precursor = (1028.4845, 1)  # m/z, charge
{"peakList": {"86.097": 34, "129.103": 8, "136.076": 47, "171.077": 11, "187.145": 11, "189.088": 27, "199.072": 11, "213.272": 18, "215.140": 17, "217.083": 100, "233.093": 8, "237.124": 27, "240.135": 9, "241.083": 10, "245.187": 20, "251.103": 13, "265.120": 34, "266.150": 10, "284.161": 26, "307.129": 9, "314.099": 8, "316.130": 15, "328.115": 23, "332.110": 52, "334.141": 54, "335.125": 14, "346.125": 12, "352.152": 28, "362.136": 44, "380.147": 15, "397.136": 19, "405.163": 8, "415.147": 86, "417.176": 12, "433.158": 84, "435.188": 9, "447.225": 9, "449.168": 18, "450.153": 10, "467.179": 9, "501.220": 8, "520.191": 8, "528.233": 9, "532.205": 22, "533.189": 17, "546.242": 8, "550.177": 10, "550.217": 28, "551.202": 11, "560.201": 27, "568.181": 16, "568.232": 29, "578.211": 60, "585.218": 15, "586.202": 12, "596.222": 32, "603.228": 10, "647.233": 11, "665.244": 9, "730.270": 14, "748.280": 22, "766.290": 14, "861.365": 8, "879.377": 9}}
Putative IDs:
* SEDTYSTLL, confident, 99%
Calculated monoisotopic mass: 1027.4710 Da
Mass error: +6.1 ppm
Explained intensity: 63%
From protein: Protein FAM193A (FAM193A, P78312)
Annotated peaks: 86.097 = L/I immonium, 136.076 = Y immonium, 187.145 = int. TL-28, 189.088 = a2, 215.140 = int. TL, 217.083 = b2, 233.093 = int. YS-18, 237.124 = int. TY-28, 245.187 = y2, 251.103 = int. YS, 265.120 = int. TY, 328.115 = int. EDT-18, 332.110 = b3, 334.141 = int. TYS-18, 346.125 = int. EDT, 352.152 = int. TYS, 362.136 = int. DTY-18, 380.147 = int. DTY, 405.163 = a4, 415.147 = b4-18, 433.158 = b4, 467.179 = int. DTYS, 578.211 = b5-18, 596.222 = b5, 665.244 = b6-18, 766.290 = b7-18, 879.377 = b8-18

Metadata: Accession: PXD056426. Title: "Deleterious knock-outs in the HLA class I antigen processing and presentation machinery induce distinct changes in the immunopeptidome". Taxonomy: Homo sapiens. Sample conditions: strain: HAP1; material: cultured cells; extract: HLA class I immunopeptides (W6/32 immunoprecipitation). No protease was added before measurement. Peptides were fragmented with HCD and the spectra were recorded on Q Exactive HF.